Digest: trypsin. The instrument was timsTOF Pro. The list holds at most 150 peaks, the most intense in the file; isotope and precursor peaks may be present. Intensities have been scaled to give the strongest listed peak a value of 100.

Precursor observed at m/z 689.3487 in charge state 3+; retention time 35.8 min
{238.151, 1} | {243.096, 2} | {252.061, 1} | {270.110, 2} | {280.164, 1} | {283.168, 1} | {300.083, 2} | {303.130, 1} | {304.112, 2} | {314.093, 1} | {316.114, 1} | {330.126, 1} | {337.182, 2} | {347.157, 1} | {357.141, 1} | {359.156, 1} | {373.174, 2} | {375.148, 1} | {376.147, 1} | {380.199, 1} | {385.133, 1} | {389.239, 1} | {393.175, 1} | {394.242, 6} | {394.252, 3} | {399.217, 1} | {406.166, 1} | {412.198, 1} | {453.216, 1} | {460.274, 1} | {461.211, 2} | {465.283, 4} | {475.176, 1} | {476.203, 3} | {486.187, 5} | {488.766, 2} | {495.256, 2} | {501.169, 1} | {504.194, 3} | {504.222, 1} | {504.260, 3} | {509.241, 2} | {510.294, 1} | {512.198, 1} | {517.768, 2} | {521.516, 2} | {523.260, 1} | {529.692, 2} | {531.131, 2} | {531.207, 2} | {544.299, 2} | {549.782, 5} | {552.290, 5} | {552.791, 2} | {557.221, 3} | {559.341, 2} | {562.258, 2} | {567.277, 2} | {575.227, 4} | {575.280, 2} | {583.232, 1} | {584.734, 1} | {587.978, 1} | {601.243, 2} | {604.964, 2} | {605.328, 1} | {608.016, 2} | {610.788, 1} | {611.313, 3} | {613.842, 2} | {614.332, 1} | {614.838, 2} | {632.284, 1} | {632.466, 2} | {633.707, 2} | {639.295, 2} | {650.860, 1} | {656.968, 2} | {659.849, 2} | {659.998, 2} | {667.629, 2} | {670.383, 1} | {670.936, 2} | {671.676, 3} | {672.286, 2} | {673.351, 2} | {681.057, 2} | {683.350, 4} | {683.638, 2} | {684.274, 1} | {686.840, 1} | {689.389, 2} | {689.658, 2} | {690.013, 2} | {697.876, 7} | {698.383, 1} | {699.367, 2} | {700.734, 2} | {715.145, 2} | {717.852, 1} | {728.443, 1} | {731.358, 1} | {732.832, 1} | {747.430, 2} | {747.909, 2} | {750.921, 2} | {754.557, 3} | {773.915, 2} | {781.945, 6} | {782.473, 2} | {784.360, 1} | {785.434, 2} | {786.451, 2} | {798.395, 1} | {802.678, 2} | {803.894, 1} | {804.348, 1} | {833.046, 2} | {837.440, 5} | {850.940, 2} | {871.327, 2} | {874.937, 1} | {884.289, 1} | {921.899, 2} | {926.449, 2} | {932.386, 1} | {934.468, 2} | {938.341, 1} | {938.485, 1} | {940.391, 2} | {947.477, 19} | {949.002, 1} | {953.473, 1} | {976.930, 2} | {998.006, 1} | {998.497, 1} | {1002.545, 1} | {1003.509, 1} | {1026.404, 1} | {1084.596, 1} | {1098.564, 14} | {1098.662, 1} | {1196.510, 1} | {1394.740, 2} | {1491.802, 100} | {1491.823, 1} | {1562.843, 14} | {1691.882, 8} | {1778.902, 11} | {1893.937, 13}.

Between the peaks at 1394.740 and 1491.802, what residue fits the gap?
Taking the difference yields 97.062, in agreement with proline (P), residue mass 97.053.

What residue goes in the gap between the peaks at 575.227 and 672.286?
The two peaks differ by 97.059; this matches proline (P), residue mass 97.053.

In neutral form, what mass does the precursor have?
2065.024 Da, the result of (m/z minus 1.00728) times 3.

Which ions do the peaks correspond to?
270.110 b3-H2O; 304.112 TDS internal; 347.157 a4; 357.141 b4-H2O; 375.148 b4; 389.239 y3; 394.242 PPAK internal; 460.274 y4; 486.187 b5-H2O; 504.194 b5; 510.294 PEVAL internal; 549.782 y10++; 557.221 b6-H2O; 559.341 y5; 575.227 b6; 605.328 y11-NH3++; 613.842 y11++; 632.284 b13-H2O++; 639.295 PSEPEV internal; 670.383 y6-H2O; 672.286 b7; 683.350 prec-H2O+++; 697.876 y13++; 698.383 y13++ isotope; 785.434 y7; 803.894 b16++; 837.440 y16-H2O++; 938.485 y18-H2O++; 947.477 y18++; 998.006 y19++; 1098.564 y10; 1394.740 y13; 1491.802 y14; 1562.843 y15; 1691.882 y16; 1778.902 y17; 1893.937 y18

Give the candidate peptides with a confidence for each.
ATDSEAPPAKPSEPEVALEK, 99%

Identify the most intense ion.
Peak m/z 1491.802 -> y14: the last 14 residues (PPAKPSEPEVALEK), charge 1+.

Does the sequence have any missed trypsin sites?
Count: 0.